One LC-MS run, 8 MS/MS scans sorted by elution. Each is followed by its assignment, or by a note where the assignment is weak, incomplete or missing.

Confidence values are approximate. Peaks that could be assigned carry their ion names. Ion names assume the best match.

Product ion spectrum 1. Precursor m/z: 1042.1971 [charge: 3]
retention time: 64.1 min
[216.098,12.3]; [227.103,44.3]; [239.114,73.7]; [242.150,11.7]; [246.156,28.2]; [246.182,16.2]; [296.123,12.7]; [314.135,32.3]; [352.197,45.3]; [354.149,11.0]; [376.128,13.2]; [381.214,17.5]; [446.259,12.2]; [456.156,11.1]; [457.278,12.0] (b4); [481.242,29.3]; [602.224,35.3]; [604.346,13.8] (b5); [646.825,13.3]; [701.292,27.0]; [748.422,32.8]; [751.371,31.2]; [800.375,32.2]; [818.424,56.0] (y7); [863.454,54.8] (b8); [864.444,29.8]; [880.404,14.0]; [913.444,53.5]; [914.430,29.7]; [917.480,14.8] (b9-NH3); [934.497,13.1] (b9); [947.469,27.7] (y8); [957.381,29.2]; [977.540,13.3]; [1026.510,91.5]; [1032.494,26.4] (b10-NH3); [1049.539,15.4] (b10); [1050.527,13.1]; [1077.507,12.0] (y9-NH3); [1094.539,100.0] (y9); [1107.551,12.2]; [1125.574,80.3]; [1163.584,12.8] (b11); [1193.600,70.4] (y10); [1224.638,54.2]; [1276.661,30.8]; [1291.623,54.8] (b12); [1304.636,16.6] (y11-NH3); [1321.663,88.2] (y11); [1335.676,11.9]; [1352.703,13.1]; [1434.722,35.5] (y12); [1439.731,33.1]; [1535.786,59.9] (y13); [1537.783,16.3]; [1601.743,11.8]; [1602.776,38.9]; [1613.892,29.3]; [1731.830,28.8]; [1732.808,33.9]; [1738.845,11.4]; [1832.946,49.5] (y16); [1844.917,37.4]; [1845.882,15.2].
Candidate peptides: {"KSQIFSTAADNQPTVTIQVFEGERPMTK picked at isotope +1": "confident"}

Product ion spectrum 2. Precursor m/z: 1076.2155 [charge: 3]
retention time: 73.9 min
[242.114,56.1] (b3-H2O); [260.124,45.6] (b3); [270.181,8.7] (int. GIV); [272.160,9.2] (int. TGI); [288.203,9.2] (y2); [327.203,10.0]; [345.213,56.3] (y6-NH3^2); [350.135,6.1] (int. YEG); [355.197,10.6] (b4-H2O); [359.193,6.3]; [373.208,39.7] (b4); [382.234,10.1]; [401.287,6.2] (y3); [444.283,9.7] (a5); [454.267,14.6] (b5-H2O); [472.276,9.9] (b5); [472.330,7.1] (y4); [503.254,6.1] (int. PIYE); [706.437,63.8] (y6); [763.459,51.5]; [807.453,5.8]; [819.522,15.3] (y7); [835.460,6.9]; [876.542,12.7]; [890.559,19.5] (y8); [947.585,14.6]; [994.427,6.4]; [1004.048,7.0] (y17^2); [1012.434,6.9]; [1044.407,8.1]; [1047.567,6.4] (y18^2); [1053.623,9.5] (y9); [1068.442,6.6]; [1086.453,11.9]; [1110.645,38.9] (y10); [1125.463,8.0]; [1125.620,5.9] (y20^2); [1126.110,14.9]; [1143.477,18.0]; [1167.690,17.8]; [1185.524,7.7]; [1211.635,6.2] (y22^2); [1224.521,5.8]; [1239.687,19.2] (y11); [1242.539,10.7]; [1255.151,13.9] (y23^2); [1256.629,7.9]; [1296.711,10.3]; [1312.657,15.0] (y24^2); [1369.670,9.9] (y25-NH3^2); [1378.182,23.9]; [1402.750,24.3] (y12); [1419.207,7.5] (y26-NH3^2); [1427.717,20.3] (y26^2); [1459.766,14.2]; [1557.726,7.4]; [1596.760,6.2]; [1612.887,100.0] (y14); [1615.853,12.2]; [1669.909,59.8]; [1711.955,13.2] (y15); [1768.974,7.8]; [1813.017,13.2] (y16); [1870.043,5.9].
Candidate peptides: {"TTGIVMDSGDGVSH(+57.02)TVPIYEGYALPHAILR": "possible", "TTGIVMDSGDGVSHTVPIYE(+57.02)GYALPHAILR": "unlikely"}
Too few site-determining ions to place the modification firmly.

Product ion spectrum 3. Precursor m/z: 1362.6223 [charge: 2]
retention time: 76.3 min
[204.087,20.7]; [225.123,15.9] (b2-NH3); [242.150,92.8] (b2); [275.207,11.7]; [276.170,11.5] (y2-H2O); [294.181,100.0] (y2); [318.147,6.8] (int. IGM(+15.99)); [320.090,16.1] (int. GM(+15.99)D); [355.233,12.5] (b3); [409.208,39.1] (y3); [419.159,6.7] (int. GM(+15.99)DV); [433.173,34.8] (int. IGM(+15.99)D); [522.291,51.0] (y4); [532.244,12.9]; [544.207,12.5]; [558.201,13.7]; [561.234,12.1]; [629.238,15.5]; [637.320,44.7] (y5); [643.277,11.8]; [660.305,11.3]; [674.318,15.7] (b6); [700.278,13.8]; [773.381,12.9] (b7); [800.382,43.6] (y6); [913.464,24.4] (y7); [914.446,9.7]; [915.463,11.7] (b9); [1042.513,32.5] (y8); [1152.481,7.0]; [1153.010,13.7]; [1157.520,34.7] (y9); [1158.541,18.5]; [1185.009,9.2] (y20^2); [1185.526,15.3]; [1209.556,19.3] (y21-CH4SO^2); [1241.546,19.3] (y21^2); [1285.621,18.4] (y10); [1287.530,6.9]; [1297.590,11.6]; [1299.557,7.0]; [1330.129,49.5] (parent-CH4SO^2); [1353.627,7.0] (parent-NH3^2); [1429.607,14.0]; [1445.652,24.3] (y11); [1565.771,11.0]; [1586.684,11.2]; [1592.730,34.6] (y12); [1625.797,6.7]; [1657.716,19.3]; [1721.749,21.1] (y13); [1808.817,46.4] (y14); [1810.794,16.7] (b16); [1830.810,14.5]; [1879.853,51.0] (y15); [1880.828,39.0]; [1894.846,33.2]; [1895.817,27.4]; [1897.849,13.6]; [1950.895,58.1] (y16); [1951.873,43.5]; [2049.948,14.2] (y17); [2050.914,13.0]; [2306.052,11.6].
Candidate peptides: {"IQIGM(+15.99)DVAASEFC(+57.02)KDELYDLDFK picked at isotope +1": "probable"}

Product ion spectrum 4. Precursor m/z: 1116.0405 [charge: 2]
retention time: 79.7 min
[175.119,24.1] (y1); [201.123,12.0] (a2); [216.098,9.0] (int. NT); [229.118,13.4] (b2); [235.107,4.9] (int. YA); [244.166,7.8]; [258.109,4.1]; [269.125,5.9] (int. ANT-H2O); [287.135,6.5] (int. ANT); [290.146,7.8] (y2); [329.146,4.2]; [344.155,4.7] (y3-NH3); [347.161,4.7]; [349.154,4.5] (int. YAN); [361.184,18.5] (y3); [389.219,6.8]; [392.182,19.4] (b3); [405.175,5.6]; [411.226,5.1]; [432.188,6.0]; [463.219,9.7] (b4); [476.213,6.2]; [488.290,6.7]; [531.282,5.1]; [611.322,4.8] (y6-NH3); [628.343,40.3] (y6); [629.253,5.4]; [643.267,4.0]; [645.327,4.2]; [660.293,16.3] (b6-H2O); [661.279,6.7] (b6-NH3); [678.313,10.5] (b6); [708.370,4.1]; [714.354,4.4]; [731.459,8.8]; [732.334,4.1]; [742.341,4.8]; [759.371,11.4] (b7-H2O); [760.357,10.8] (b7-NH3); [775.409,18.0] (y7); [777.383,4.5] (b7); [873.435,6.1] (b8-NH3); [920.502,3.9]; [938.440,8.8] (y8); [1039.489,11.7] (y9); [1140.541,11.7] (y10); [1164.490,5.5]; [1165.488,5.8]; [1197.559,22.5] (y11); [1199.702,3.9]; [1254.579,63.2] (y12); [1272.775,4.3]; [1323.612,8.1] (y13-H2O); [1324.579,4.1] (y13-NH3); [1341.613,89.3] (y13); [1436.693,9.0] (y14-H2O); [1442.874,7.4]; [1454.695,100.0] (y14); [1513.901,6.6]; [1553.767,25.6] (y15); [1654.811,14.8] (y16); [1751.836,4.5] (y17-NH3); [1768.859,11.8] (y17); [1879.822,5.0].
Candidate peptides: {"DLYANTVLSGGTTM(+31.99)FPGIADR": "probable"}

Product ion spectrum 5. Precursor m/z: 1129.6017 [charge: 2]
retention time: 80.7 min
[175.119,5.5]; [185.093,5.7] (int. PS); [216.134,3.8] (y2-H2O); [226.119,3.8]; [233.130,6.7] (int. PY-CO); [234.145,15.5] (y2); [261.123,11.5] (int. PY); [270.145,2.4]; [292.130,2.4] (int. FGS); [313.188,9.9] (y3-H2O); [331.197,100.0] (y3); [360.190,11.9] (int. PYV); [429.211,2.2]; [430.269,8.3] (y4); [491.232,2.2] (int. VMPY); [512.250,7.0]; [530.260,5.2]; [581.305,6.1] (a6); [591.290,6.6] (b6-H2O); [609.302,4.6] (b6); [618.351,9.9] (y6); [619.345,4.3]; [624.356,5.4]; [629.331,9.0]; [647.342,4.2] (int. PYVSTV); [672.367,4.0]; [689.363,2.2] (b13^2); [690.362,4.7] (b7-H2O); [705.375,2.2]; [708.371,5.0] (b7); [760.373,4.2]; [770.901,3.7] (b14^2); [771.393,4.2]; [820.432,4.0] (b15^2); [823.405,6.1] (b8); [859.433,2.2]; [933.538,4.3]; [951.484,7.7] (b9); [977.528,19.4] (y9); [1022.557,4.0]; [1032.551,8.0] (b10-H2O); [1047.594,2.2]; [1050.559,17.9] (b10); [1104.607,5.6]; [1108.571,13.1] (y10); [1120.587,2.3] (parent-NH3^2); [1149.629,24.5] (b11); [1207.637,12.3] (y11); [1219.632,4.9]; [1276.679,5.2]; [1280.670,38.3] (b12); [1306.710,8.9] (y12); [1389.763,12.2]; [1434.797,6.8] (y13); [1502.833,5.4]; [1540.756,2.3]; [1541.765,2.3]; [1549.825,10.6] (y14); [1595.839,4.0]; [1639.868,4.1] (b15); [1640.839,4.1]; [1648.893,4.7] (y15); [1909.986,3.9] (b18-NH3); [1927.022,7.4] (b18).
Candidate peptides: {"LGFGSFVDKVVMPYVSTVPSK picked at isotope +1": "confident"}

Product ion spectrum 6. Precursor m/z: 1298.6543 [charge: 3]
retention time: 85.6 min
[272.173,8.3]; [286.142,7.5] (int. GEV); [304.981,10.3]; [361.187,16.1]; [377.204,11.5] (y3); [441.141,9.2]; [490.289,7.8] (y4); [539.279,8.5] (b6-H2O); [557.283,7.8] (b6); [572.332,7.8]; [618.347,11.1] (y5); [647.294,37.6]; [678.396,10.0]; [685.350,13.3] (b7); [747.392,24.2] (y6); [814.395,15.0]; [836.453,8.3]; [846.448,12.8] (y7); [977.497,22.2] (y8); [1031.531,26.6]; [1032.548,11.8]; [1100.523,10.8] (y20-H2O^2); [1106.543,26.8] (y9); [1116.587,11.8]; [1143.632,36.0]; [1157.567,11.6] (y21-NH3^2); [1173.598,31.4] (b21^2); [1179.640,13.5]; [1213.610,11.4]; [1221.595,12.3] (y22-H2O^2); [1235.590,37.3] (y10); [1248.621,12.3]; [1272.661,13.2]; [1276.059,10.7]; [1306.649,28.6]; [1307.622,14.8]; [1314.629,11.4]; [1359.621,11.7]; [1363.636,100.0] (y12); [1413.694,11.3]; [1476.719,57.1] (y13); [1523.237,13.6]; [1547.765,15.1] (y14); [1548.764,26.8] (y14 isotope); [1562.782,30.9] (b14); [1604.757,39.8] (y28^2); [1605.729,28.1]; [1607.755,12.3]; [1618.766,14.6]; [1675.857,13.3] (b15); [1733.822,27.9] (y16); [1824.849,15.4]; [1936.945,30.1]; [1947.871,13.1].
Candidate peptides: {"LSGEVAQLQEQHIELQEQVDAALGAEEMVEQLTEK picked at isotope +1": "probable"}

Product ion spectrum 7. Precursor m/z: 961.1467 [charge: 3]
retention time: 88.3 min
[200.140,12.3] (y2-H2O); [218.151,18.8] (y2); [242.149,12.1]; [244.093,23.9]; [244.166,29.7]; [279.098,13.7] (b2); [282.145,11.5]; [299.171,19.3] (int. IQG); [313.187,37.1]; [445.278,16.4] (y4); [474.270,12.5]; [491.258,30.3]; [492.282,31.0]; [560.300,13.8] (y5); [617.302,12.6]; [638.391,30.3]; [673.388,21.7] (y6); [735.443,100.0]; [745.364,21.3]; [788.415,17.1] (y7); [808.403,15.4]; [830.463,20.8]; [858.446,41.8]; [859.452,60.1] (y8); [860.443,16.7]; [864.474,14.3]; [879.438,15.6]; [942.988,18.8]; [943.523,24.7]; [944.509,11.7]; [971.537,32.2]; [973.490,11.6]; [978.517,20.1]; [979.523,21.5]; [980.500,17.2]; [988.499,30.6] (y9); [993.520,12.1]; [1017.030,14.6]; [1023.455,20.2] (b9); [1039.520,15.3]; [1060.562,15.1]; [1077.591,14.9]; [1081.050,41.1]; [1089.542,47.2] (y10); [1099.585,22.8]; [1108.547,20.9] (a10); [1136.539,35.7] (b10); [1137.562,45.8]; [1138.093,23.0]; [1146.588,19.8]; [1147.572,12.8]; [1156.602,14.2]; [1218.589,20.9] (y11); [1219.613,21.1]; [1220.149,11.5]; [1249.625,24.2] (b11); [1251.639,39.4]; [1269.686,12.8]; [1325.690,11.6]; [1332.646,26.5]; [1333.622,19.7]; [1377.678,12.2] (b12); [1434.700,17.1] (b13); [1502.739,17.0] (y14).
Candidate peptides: {"YDPSAFRDAIIQGLNETEADLDQVAK picked at isotope +2": "confident"}

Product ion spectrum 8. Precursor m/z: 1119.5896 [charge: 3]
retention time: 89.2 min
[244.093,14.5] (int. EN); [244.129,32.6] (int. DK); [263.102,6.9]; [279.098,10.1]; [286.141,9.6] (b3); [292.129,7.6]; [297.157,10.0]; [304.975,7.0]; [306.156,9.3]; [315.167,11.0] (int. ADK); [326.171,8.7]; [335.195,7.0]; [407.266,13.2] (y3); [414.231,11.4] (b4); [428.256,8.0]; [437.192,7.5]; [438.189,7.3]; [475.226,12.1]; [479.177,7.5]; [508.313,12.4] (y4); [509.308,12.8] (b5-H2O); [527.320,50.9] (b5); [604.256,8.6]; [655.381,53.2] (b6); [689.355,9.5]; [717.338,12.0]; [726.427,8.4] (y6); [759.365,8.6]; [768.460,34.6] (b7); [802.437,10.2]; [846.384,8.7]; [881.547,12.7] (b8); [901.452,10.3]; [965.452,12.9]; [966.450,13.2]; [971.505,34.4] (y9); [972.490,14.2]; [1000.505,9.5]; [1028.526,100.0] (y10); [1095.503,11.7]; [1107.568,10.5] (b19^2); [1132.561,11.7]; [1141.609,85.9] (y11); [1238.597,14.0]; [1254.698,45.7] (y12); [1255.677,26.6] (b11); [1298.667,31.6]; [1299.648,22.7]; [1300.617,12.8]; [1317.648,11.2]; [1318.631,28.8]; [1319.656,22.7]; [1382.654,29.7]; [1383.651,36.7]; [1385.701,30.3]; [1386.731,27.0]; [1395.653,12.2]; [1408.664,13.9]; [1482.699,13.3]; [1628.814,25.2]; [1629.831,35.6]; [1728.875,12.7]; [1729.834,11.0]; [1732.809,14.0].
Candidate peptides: {"VADKIQLIENMLDKVNEM(+15.99)IIGGGMAFTFLK picked at isotope +2": "possible", "VADKIQLIENM(+15.99)LDKVNEMIIGGGMAFTFLK picked at isotope +2": "possible", "VADKIQLIENM(+15.99)LDKVN(+0.98)EMIIGGGMAFTFLK picked at isotope +1": "unlikely"}

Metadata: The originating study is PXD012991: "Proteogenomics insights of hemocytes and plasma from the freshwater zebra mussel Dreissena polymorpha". The origin of the sample is Dreissena polymorpha. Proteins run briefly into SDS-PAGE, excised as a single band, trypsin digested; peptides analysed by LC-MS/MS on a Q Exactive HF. Protease for the digest: trypsin.